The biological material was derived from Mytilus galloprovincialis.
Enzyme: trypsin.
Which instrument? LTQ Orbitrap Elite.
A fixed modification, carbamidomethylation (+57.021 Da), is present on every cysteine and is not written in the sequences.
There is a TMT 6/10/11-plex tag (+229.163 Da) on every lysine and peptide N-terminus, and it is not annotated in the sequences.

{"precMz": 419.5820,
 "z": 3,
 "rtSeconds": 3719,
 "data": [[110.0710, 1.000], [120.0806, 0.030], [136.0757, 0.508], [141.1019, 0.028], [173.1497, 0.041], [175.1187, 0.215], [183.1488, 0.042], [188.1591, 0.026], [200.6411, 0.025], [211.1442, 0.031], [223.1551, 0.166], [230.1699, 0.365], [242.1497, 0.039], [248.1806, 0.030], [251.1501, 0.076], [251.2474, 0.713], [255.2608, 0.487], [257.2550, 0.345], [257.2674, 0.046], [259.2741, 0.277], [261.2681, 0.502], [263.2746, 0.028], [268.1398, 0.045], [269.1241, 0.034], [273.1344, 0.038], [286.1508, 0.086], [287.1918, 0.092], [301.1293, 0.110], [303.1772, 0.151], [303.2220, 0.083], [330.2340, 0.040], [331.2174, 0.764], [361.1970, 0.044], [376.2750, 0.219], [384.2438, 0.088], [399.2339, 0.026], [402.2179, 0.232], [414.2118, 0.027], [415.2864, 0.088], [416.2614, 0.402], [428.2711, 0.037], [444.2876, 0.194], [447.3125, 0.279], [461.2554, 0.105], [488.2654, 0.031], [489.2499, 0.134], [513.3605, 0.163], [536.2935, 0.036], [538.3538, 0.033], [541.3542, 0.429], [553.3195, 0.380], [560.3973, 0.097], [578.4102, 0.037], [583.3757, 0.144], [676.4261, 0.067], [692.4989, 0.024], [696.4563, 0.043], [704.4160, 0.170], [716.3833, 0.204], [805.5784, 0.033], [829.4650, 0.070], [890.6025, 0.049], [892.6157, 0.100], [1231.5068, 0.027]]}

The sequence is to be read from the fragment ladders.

Precursor: m/z 419.5820; charge: 3+; neutral mass: 1255.724 Da.

y ladder (C-terminus first), start = water + proton (19.018):
y1 175.1187: +156.1009 = R
y2 303.1772: +128.0585 = Q
y3 416.2614: +113.0842 = L/I
y4 553.3195: +137.0581 = H
y5 716.3833: +163.0638 = Y
y6 829.4650: +113.0817 = L/I
What is left from the last y ion to MH+: 427.27 = a gap that could be P + T, after taking off the terminal +229.16

The b series is read from the N-terminus and starts from a proton (1.007):
b1 331.2174: +330.2101 = T with the terminal +229.16
b2 428.2711: +97.0537 = P
b3 541.3542: +113.0831 = L/I
b4 704.4160: +163.0618 = Y

TPLYHIQR, calculated mass 1255.724 Da, is the peptide that was matched. The steps do not tell L from I, so the letters chosen there are not shown by the ladders.

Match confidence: 99%
Peaks accounted for:
110.0710 → H immonium
136.0757 → Y immonium
175.1187 → y1
183.1488 → internal PL-28
211.1442 → internal PL
223.1551 → internal HI-28
230.1699 → intact tag
242.1497 → internal IQ
251.1501 → internal HI
273.1344 → internal YH-28
286.1508 → y2-17
301.1293 → internal YH
303.1772 → y2
303.2220 → a1
331.2174 → b1
399.2339 → y3-17
414.2118 → internal LYH
416.2614 → y3
428.2711 → b2
513.3605 → a3
536.2935 → y4-17
541.3542 → b3
553.3195 → y4
676.4261 → a4
704.4160 → b4
716.3833 → y5
829.4650 → y6